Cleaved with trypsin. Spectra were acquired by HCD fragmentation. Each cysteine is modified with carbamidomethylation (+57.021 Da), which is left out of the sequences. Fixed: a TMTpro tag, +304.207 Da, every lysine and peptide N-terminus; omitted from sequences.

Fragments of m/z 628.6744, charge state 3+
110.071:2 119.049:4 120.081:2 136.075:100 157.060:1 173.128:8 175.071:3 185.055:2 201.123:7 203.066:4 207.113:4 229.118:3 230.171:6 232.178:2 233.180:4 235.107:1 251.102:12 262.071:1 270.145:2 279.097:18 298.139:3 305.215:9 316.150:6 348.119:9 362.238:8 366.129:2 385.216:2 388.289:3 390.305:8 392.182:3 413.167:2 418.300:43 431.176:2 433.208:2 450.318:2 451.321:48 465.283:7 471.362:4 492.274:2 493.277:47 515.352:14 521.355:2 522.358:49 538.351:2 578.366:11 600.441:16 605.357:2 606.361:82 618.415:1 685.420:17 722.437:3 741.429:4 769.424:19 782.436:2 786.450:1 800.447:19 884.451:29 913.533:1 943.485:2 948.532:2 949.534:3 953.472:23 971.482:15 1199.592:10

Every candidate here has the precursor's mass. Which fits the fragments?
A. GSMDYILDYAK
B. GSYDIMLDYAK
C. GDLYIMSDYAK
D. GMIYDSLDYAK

The answer is GMIYDSLDYAK, option D. Matched ions (b and y): 8 for A, 8 for B, 6 for C and 12 for D.

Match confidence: high
Annotated peaks:
451.32: y1
522.36: y2
685.42: y3
800.45: y4
913.53: y5
362.24: b1
493.28: b2
606.36: b3
769.42: b4
884.45: b5
971.48: b6
1199.59: b8
782.44: y4-H2O
492.27: y6-NH3(2+)
953.47: b6-H2O
465.28: a2
578.37: a3
741.43: a4
943.49: a6
173.13: SL-CO internal
175.07: DS-CO internal
185.06: DS-H2O internal
201.12: SL internal
203.07: DS internal
207.11: YA-CO internal
229.12: LD internal
235.11: YA internal
251.10: YD-CO internal
279.10: YD internal
298.14: DSL-H2O internal
316.15: DSL internal
348.12: YDS-H2O internal
366.13: YDS internal
392.18: IYD internal
431.18: DSLD internal
136.08: Y immonium
305.22: cleaved tag